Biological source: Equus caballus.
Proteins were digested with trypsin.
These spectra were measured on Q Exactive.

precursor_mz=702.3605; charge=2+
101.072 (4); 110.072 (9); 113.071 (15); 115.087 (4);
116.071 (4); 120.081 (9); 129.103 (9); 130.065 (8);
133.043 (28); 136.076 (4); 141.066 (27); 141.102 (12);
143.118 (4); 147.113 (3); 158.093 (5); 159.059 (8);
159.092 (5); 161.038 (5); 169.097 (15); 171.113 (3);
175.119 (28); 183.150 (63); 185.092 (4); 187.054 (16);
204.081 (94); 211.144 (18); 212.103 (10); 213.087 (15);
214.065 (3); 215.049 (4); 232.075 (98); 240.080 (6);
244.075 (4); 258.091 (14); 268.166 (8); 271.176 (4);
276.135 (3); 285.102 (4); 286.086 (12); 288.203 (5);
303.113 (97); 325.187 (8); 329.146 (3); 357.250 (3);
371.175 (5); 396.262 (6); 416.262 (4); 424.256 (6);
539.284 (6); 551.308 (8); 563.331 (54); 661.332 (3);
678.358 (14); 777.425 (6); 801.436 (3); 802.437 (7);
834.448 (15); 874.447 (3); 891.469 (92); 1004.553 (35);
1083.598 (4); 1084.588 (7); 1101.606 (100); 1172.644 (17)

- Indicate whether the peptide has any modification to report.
  Yes, the peptide has carbamidomethylation on C1.

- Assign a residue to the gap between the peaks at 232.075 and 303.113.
  A residue mass of 71.037, that of alanine (A), matches the observed gap of 71.038.

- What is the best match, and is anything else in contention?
  C(cam)AAPLGGVDFQLR (0.99)

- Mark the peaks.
  101.07: immonium Q, 120.08: immonium F, 133.04: a(1), 141.10: internal-AP-CO, 143.12: internal-LG-CO, 158.09: y(1)-NH3, 169.10: internal-AP, 171.11: internal-LG, 175.12: y(1), 183.15: internal-PL-CO, 204.08: a(2), 211.14: internal-PL, 214.07: b(2)-H2O, 232.08: b(2), 268.17: internal-PLG, 271.18: y(2)-NH3, 276.14: internal-FQ, 285.10: b(3)-H2O, 288.20: y(2), 303.11: b(3), 325.19: internal-PLGG, 329.15: internal-GGVD, 416.26: y(3), 424.26: internal-PLGGV, 539.28: internal-PLGGVD, 551.31: y(10)(2+), 563.33: y(4), 661.33: y(5)-NH3, 678.36: y(5), 777.43: y(6), 834.45: y(7), 874.45: y(8)-NH3, 891.47: y(8), 1004.55: y(9), 1083.60: y(10)-H2O, 1084.59: y(10)-NH3, 1101.61: y(10), 1172.64: y(11)

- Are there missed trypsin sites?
  No.